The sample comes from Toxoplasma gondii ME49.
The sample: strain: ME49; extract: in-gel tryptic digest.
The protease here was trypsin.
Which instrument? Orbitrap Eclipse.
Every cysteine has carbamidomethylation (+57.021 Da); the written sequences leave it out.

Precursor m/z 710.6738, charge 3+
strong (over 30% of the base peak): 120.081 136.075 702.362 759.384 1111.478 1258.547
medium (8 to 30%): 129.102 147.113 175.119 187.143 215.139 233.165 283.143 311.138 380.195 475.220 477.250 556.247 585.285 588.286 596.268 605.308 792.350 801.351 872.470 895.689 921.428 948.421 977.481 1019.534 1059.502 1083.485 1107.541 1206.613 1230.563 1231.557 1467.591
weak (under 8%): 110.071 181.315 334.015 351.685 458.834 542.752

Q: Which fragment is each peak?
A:
147.113 y1 +K
477.250 y4 +GCL
605.308 y5 +Q
702.362 y6 +P
351.685 y6++
759.384 y7 +G
380.195 y7++
872.470 y8 +I
1019.534 y9 +F
801.351 b7
948.421 b8 +F
1111.478 b9 +Y
556.247 b9++
1258.547 b10 +F
588.286 y5-NH3
129.102 a2
1083.485 a9
1230.563 a10
283.143 internal-GPQ
311.138 internal-FY
120.081 immonium F
136.075 immonium Y
1231.557 a10 13C

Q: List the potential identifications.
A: GVCRPCAFYFIGPQGCLK
Confidence: 0.99

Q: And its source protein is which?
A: C3H1-type domain-containing protein (TGME49_212220, A0A125YVV8), residues 753 to 770.